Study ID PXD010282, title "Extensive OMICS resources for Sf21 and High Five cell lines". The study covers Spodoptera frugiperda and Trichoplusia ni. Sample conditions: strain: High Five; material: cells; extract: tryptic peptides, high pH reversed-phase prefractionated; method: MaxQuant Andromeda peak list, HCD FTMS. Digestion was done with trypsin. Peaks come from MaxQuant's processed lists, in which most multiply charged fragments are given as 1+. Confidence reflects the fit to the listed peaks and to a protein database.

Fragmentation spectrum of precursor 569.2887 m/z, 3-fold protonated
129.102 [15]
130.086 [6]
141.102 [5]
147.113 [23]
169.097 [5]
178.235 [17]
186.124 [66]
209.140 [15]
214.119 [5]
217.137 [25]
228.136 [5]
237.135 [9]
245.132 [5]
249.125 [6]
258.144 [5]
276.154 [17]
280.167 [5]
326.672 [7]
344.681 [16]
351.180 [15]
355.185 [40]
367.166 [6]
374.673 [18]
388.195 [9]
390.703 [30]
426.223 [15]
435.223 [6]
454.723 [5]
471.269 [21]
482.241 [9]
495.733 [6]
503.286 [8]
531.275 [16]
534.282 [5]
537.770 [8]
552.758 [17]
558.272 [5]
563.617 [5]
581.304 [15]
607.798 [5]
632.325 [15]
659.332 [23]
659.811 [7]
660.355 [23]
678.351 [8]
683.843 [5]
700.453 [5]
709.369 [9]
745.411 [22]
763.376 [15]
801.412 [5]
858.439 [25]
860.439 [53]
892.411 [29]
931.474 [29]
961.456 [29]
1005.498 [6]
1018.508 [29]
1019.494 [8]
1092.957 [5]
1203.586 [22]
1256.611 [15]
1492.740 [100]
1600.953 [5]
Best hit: NVHVTHSADLENLEK (prob. 99%)
Mods: none; Calculated mass: 1704.8431 Da; Precursor mass error: +0.7 ppm; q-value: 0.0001; From protein: Hemolin (LOC113497499, A0A7E5VX10); Protein's organism: Trichoplusia ni
Matched peaks: 129.10 y1-H2O+; 130.09 y1-NH3+; 147.11 y1+; 186.12 a2+; 209.14 VH-CO internal; 214.12 b2+; 228.14 NL internal; 237.14 VH internal; 258.14 y2-H2O+; 276.15 y2+; 344.68 b6++; 351.18 b3+; 388.20 b7++; 503.29 y4+; 531.28 y14+++; 537.77 b10++; 563.62 prec-NH3+++; 632.33 y5+; 678.35 y12++; 745.41 y6+; 860.44 y7+; 931.47 y8+; 961.46 b9+; 1018.51 y9+; 1203.59 b11+; 1256.61 y11+; 1492.74 y13+